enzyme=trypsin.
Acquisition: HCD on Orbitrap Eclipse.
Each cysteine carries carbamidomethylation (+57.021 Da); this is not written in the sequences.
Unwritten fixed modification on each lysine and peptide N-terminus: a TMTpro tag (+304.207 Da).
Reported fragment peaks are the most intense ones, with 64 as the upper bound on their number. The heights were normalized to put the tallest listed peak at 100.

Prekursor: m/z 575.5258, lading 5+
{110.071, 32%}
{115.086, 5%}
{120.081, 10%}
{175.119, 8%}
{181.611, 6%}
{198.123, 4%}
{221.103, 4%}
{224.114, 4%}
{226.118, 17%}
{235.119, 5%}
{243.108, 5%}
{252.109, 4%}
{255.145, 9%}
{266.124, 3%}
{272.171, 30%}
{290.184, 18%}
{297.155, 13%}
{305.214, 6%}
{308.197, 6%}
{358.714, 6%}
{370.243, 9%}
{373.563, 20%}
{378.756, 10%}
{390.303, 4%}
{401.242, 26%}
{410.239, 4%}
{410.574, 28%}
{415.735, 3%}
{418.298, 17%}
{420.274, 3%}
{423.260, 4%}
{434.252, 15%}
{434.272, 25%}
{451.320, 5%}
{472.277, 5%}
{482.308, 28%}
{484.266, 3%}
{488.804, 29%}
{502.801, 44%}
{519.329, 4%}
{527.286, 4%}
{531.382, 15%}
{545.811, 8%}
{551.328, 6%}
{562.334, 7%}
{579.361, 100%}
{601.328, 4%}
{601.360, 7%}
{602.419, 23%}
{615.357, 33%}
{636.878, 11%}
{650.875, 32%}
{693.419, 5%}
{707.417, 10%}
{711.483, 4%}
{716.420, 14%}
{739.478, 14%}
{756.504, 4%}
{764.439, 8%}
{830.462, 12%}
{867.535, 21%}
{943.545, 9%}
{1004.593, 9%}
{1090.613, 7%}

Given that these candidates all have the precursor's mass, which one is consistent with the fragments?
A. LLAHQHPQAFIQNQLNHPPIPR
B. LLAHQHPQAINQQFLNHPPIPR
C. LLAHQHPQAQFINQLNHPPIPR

B, that is, LLAHQHPQAINQQFLNHPPIPR. A count of matched b and y ions gives 25 for A, 29 for B and 25 for C.

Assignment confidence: 99%
Fragment annotation: imm(H) = 110.071; imm(F) = 120.081; y1 = 175.119; PQ-CO internal = 198.123; NH-CO internal = 224.114; PQ internal = 226.118; HP internal = 235.119; NQ internal = 243.108; NH internal = 252.109; y2-NH3 = 255.145; HQ internal = 266.124; y2 = 272.171; y5^2 = 290.184; PQA internal = 297.155; cleaved tag = 305.214; PPI internal = 308.197; y6^2 = 358.714; b4^2 = 370.243; a1 = 390.303; PQAI internal = 410.239; b8^3 = 410.574; y7^2 = 415.735; b1 = 418.298; b9^3 = 434.252; b5^2 = 434.272; y8^2 = 472.277; y4 = 482.308; b6^2 = 502.801; b2 = 531.382; y9^2 = 545.811; b7^2 = 551.328; y5-NH3 = 562.334; y5 = 579.361; y10-NH3^2 = 601.328; b3 = 602.419; b8^2 = 615.357; b9^2 = 650.875; b10^2 = 707.417; a4 = 711.483; y6 = 716.420; b4 = 739.478; b11^2 = 764.439; y7 = 830.462; b5 = 867.535; y8 = 943.545; b6 = 1004.593; y9 = 1090.613